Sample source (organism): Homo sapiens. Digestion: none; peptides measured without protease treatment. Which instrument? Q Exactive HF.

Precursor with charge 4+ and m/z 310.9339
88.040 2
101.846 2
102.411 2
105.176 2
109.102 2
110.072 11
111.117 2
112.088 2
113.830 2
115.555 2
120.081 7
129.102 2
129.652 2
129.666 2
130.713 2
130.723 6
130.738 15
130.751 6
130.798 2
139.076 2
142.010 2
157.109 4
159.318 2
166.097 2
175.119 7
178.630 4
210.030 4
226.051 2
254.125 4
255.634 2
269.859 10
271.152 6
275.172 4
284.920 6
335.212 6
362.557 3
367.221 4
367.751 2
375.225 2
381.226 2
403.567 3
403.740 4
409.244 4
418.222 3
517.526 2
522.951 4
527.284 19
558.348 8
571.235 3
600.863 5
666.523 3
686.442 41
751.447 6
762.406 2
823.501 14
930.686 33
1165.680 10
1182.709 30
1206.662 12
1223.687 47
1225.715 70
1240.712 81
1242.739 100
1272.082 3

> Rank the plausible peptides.
NRFHKIRNR, probability 99%

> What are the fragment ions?
imm. H 110.072; imm. R-NH3 112.088; imm. F 120.081; y1-H2O 157.109; y1 175.119; b2-NH3 254.125; b2 271.152; y6 3+ 275.172; y5-NH3 2+ 335.212; y6-NH3 2+ 403.740; b3 418.222; y4 558.348; y5 686.442; y6 823.501; parent 1240.712

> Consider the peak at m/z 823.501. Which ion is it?
m/z 823.501: y6, the last 6 residues (HKIRNR), charge 1+.

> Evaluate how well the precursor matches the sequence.
Calculated m/z: 310.9338; error: +0.3 ppm.